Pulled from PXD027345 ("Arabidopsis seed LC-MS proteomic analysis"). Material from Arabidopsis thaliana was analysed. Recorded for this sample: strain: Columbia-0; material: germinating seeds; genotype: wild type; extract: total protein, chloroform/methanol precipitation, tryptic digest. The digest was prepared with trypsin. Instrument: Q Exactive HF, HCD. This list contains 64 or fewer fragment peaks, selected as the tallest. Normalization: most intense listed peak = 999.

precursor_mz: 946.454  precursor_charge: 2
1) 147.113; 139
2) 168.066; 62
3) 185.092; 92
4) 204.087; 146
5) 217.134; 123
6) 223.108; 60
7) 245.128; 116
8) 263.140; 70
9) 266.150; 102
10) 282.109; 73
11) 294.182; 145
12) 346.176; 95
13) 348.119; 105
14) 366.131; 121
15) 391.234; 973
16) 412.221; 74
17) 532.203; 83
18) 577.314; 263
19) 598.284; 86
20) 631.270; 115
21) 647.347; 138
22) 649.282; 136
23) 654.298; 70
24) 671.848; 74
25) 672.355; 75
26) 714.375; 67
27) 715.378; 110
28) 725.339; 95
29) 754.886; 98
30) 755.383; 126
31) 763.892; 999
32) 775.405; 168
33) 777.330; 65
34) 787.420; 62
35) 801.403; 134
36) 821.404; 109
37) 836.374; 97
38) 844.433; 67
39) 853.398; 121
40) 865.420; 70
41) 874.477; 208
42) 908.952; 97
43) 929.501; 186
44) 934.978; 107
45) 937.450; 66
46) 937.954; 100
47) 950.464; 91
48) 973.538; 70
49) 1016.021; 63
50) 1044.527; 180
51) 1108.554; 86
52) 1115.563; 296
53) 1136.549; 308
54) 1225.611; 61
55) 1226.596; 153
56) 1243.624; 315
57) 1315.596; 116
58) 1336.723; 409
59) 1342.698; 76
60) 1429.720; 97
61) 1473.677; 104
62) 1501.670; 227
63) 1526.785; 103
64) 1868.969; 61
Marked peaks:
147.11 y(1)
185.09 internal-PS
217.13 internal-PF-CO
223.11 a(2)
245.13 internal-PF
294.18 y(2)
348.12 b(3)-H2O
366.13 b(3)
391.23 y(3)
412.22 internal-PSVQ
532.20 b(5)-H2O
577.31 y(4)
598.28 internal-PSVQAD
631.27 b(6)-H2O
649.28 b(6)
671.85 y(11)++
672.36 y(11)++ iso1
714.38 y(5)
754.89 y(13)-H2O++
755.38 y(13)-NH3++
763.89 y(13)++
801.40 y(6)
821.40 y(14)++
929.50 y(7)
937.45 prec-H2O++
937.95 prec-H2O++ iso1
1044.53 y(8)
1115.56 y(9)
1225.61 y(10)-H2O
1226.60 y(10)-NH3
1243.62 y(10)
1315.60 b(12)
1342.70 y(11)
1429.72 y(12)
1473.68 a(13)
1501.67 b(13)
1526.79 y(13)
Proposed sequence: YSDPSVQADKSHWPFK
Est. probability: 99%
Intensity explained: 67%
Cleavages seen: 14 of 15
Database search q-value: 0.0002
Neutral mass: 1890.893 Da
Order not shown by the fragments: Y1-S2